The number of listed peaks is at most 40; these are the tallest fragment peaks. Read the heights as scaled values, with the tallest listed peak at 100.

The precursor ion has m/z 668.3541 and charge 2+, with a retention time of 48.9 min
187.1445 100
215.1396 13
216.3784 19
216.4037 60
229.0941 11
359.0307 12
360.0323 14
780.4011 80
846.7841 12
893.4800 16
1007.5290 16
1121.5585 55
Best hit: TLNNLSQNLYR - 0.90
Modified residues: none
Monoisotopic mass: 1334.6943 Da
Intensity explained: 58%
Protein match: UDP-N-acetylglucosamine--N-acetylmuramyl-(pentapeptide) pyrophosphoryl-undecaprenol N-acetylglucosamine transferase (murG, Q8DVE2)
Residues: 229-239
Taxon: Streptococcus mutans
Neutral mass: 1334.694 Da
Interpreted peaks: 187.14 a2, 780.40 y6, 893.48 y7, 1007.53 y8, 215.14 b2, 229.09 internal NN

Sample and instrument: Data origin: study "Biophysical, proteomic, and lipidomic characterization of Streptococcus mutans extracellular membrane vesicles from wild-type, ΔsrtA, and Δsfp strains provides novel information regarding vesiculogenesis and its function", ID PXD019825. Material from Streptococcus mutans serotype C was analysed. Experimental condition: material: cytoplasmic membrane; medium: Terleckyj defined medium; genotype: sfp deletion. Protease used: trypsin. MS instrument: Q Exactive HF.